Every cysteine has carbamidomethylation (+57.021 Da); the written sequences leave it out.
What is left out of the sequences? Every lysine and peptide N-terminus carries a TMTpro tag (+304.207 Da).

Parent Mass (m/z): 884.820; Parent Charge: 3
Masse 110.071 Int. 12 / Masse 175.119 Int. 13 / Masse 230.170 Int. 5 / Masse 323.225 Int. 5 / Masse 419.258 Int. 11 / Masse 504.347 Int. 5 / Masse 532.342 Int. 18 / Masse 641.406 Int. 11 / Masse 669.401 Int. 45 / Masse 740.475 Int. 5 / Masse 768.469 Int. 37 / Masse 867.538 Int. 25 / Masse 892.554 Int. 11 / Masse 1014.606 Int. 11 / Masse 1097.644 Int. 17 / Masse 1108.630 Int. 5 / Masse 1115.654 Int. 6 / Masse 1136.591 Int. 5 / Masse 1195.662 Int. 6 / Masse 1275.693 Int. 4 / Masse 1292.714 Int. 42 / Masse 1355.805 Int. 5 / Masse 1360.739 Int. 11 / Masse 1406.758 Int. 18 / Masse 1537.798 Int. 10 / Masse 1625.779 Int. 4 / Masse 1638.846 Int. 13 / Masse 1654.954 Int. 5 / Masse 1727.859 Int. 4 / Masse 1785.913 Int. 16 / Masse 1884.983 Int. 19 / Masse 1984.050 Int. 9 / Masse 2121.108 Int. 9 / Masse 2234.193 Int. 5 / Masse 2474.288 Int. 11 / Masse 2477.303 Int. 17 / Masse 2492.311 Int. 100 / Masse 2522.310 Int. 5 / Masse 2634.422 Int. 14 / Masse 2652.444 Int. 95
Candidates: {"NLHVVFTMNPSSEGLKDR": "99%"}
Modified residues: only the fixed ones
Formula: C104[13C]14H192N28[15N]4O34S
Monoisotopic mass: 2651.4351 Da
Intensity explained: 73%
Stretches of unproven order: S12-E13, G14-D17
Peaks accounted for: 2652.444: prec, 669.401: b3, 1292.714: y9, 768.469: b4, 867.538: b5, 1884.983: y14, 532.342: b2, 1406.758: y10, 1097.644: b7-H2O, 1785.913: y13, 175.119: y1, 1638.846: y12, 110.071: imm H, 892.554: y5, 1014.606: b6, 641.406: a3, 1360.739: b9, 419.258: b1, 1537.798: y11, 1984.050: y15, 2121.108: y16, 1115.654: b7, 1195.662: y8, 2234.193: y17, 1108.630: y7, 740.475: a4, 504.347: a2, 1275.693: y9-NH3

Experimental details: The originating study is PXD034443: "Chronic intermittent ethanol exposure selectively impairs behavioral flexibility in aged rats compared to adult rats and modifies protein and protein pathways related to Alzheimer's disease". The sample was prepared from Rattus norvegicus. Sample details: material: hippocampus; time: aged (70 weeks old at start); tmt mix: ethanol gavage and water gavage rats; fraction: 14. Digest: trypsin. Instrument of acquisition: Q Exactive HF.